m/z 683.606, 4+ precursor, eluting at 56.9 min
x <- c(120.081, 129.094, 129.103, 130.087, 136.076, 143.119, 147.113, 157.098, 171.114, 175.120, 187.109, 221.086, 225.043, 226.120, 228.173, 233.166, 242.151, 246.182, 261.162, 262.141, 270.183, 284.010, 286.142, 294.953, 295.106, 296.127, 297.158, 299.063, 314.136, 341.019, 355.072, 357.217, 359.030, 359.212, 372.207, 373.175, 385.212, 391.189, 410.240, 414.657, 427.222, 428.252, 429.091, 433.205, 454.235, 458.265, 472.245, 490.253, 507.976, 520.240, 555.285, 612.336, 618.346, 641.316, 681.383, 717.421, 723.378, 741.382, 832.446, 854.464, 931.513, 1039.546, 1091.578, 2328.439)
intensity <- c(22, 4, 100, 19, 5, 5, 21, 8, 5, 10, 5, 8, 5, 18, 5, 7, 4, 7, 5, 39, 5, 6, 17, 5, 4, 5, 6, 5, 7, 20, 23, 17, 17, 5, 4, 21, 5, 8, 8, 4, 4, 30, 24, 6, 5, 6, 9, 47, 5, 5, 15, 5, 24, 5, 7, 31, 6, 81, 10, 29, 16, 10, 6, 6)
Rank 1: KGELPSELQGIFDKEEVDVKVEDK, 0.99
Monoisotopic mass: 2730.3964 Da; Cleavages seen: 12 of 23; Organism: Homo sapiens; Precursor neutral mass: 2730.395 Da
Peak annotations:
immonium F	120.08
y1-18	129.10
y1-17	130.09
internal GI-28	143.12
y1	147.11
internal GI	171.11
internal VK	228.17
internal IF-28	233.17
internal LQ	242.15
internal IF	261.16
y2	262.14
internal PSE-18	296.13
b3-18	297.16
internal PSE	314.14
internal KVE	357.22
y6^2	359.21
y3-18	373.18
b4-18	410.24
internal ELPS	427.22
b4	428.25
y4-18	472.25
y4	490.25
internal FDKE	520.24
b6	612.34
y5	618.35
y6	717.42
b7	741.38
y7	832.45
b8	854.46
y8	931.51
b10	1039.55

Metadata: Species sampled: Homo sapiens. The proteins underwent trypsin digestion. Method used for fragmentation: HCD.